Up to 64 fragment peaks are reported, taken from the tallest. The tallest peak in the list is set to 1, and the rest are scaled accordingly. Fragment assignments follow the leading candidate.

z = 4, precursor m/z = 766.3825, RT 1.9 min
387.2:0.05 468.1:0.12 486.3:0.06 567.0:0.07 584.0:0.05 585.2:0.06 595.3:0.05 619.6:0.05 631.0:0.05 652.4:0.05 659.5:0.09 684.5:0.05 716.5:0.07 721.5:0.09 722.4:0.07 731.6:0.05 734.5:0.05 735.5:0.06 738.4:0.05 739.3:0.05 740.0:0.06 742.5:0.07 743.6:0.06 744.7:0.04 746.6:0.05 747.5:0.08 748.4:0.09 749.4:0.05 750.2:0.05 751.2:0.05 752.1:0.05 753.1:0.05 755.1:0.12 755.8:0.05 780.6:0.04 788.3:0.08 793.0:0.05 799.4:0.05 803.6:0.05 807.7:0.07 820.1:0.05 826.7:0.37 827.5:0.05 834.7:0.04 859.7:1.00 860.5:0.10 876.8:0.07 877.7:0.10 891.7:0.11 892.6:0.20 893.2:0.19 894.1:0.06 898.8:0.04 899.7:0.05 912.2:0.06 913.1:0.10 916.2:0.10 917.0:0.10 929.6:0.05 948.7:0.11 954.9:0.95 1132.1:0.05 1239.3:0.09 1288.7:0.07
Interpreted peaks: y11^2 = 659.5, y18^3 = 721.5, y19^2 = 1132.1, y19^3 = 755.1, y20^3 = 788.3, y21^2 = 1239.3, y21^3 = 826.7, y22^2 = 1288.7, y22^3 = 859.7, y24^3 = 916.2, y25^3 = 954.9, b4 = 387.2, b5 = 486.3, b6 = 585.2, b8 = 799.4, b5-H2O = 468.1, b17-H2O^2 or y23^3 = 892.6
Leading candidate: SIDAVVDVTNYVLLELGQPM(ox)HAFDKDR isolated at M+1 (confidence 75%) / SIDAVVDVTN(deam)YVLLELGQPM(ox)HAFDKDR (confidence 5%) / SIDAVVDVTNYVLLELGQ(deam)PM(ox)HAFDKDR (confidence 5%) / other (confidence 15%)
Observed mass: 3061.501 Da (M+1 peak)

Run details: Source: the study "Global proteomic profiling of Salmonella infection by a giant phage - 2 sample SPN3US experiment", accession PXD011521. The enzyme used for digestion was trypsin. Note that the instrument was LTQ Orbitrap Velos. Low-resolution MS/MS; allow 0.5 m/z on fragment masses.